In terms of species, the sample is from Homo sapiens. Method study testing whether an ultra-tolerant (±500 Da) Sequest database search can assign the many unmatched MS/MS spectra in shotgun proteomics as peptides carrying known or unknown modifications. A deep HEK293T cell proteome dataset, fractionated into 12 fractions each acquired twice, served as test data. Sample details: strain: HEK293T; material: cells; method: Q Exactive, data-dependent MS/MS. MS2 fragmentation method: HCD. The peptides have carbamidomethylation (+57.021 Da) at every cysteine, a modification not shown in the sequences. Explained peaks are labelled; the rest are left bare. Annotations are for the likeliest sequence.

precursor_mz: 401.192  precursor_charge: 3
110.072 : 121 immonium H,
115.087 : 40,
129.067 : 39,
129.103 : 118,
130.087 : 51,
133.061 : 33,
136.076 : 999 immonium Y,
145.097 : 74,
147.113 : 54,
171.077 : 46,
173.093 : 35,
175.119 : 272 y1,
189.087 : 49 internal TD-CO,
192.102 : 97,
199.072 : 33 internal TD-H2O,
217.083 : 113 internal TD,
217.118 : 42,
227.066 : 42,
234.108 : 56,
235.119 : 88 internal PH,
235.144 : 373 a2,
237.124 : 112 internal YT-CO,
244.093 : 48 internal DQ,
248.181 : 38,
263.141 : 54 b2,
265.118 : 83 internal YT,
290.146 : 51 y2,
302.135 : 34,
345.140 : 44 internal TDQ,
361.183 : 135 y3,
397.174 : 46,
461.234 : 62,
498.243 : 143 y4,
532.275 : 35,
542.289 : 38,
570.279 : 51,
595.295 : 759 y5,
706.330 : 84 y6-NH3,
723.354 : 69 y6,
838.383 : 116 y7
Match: VYTDQPHADR
Probability: 99%
PTMs: none; Chemical formula: C51H76N16O18; Calculated monoisotopic mass: 1200.5523 Da; Cleavages seen: 8 of 9; Organism: Homo sapiens; Stretches of unproven order: V1-Y2